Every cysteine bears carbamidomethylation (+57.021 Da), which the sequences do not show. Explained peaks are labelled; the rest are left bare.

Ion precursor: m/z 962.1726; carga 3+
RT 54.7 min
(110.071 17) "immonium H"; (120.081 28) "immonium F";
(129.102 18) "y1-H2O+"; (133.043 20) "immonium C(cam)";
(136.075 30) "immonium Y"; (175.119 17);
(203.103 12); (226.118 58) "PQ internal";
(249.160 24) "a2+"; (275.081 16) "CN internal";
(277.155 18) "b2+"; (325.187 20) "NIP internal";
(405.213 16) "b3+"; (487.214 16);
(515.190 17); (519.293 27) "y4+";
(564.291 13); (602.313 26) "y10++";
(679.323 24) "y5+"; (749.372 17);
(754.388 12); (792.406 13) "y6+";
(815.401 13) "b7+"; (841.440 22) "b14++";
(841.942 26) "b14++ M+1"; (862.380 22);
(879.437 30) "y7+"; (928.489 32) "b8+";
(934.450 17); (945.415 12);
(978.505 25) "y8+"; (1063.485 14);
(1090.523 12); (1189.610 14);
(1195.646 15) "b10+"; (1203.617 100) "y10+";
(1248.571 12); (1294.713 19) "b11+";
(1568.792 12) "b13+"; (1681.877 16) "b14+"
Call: IYQTATHLPR(me)VCNIPQVSICPFQK
Confidence in the match: 0.85
Modified residues: methylation on R10 | Chemical formula: C129H206N36O35S2 | Theoretical neutral mass: 2883.4888 Da | Share of listed intensity explained: 76% | Bonds covered: 13 of 23 | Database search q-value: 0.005 | Precursor neutral mass: 2883.496 Da | Residues whose order the peaks leave open: I1-Y2, T4-H7, P9-R10, C12-N13, P15-Q16, P21-K24

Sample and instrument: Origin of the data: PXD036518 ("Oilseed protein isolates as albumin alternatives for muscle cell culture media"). Experimental condition: organism: Brassica napus; material: rapeseed protein isolate; extract: alkaline extraction, acid precipitation, soluble at pH 7.2, ultrafiltration 3 kDa. Digestion: trypsin. MS instrument: Orbitrap Exploris 480 | fragmentation: HCD.